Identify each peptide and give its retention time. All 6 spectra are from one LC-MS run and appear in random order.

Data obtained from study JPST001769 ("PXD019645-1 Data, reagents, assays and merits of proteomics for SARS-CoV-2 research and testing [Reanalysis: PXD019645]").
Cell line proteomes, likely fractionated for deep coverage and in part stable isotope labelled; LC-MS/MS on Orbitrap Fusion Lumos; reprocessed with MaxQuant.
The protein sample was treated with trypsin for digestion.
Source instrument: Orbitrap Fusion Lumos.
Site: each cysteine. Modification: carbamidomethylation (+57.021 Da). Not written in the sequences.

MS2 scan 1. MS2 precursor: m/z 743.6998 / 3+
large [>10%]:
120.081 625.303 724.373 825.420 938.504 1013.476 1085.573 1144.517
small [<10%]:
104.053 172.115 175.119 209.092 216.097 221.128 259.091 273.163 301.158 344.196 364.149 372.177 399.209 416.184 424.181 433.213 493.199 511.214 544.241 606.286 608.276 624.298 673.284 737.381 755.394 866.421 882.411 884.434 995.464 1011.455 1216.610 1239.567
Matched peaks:
175.119: y1
399.209: y3
625.303: y5
724.373: y6
825.420: y7
938.504: y8
1085.573: y9
1216.610: y10
755.394: b7
884.434: b8
1013.476: b9
1144.517: b10
608.276: y5-NH3
209.092: b2-H2O
424.181: b4-H2O
511.214: b5-H2O
624.298: b6-H2O
737.381: b7-H2O
866.421: b8-H2O
995.464: b9-H2O
216.097: int(SQ)
259.091: int(EE)
372.177: int(LEE)
104.053: imm(M)
120.081: imm(F)
Candidate sequences:
1) EPSQSLLEEMFLTVPESHR | almost certain, 99%
tR = 15.2 min

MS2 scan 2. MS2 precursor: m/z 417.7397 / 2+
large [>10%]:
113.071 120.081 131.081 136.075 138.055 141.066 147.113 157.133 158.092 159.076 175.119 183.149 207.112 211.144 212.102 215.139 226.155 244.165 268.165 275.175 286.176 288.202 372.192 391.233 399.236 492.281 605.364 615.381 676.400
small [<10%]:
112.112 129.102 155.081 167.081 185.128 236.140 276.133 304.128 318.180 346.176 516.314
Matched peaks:
147.113: y1
244.165: y2
391.233: y3
492.281: y4
605.364: y5
676.400: y6
159.076: b2
129.102: y1-H2O
226.155: y2-H2O
141.066: b2-H2O
212.102: b3-H2O
131.081: a2
157.133: int(AI-CO)
185.128: int(AI)
215.139: int(IT)
268.165: int(TAI-H2O)
286.176: int(TAI)
346.176: int(TFP)
120.081: imm(F)
Candidate sequences:
1) GTAITFPK | almost certain, 99%
tR = 7.8 min

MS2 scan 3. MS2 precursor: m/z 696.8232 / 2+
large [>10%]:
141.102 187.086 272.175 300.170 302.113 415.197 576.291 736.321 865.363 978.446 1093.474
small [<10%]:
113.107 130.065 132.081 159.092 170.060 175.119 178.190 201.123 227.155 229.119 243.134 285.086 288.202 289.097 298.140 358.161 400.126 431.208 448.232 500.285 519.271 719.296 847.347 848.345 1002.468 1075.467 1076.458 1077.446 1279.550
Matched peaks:
175.119: y1
288.202: y2
448.232: y3
519.271: y4
576.291: y5
736.321: y6
865.363: y7
978.446: y8
1093.474: y9
1279.550: y10
300.170: b2
415.197: b3
431.208: y3-NH3
719.296: y6-NH3
847.347: y7-H2O
1075.467: y9-H2O
272.175: a2
201.123: int(DI-CO)
229.119: int(DI)
243.134: int(IE)
289.097: int(CGA)
302.113: int(WD)
358.161: int(DIE)
159.092: imm(W)
Candidate sequences:
1) LWDIECGACLR | almost certain, 99%
tR = 11.8 min

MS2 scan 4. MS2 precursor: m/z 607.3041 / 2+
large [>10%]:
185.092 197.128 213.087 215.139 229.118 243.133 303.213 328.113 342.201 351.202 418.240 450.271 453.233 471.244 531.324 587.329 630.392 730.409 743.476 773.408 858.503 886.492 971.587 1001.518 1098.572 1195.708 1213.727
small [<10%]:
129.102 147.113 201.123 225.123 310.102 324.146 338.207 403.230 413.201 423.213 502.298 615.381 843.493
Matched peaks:
147.113: y1
351.202: y3
450.271: y4
587.329: y5
773.408: y6
886.492: y7
1001.518: y8
1098.572: y9
213.087: b2
328.113: b3
129.102: y1-H2O
310.102: b3-H2O
185.092: a2
423.213: int(WHV)
Candidate sequences:
1) DPDIWHVGFK | almost certain, 99%
tR = 11.5 min

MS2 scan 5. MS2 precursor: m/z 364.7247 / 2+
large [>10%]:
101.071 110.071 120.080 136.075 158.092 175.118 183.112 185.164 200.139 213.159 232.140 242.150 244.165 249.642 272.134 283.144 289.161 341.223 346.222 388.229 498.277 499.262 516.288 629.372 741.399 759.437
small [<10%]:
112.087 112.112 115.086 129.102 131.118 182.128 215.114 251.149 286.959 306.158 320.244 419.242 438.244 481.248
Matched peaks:
175.118: y1
232.140: y2
289.161: y3
388.229: y4
516.288: y5
629.372: y6
213.159: b2
158.092: y1-NH3
215.114: y2-NH3
272.134: y3-NH3
499.262: y5-NH3
185.164: a2
242.150: int(LQ)
101.071: imm(Q)
112.087: imm(R-NH3)
Candidate sequences:
1) VLQVGGR | almost certain, 99%
tR = 4.6 min

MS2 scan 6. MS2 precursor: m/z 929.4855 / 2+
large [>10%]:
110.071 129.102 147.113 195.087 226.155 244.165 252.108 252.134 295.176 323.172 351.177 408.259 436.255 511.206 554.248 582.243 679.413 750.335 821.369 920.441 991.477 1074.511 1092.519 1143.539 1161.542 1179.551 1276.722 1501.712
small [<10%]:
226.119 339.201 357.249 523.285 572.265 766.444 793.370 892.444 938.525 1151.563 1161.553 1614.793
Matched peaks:
147.113: y1
244.165: y2
357.249: y3
679.413: y7
766.444: y8
938.525: y10
1276.722: y14
195.087: b2
252.108: b3
351.177: b4
511.206: b5
582.243: b6
750.335: b8
821.369: b9
920.441: b10
991.477: b11
1092.519: b12
1179.551: b13
1501.712: b17
1614.793: b18
129.102: y1-H2O
226.155: y2-H2O
1074.511: b12-H2O
1161.542: b13-H2O
554.248: a6
793.370: a9
892.444: a10
1151.563: a13
226.119: int(PGA)
252.134: int(PPG)
323.172: int(PPGA)
339.201: int(PAAV)
436.255: int(PPGAI)
110.071: imm(H)
Candidate sequences:
1) HGGVCAPAAVATSPPGAIPK | almost certain, 99%
tR = 7.9 min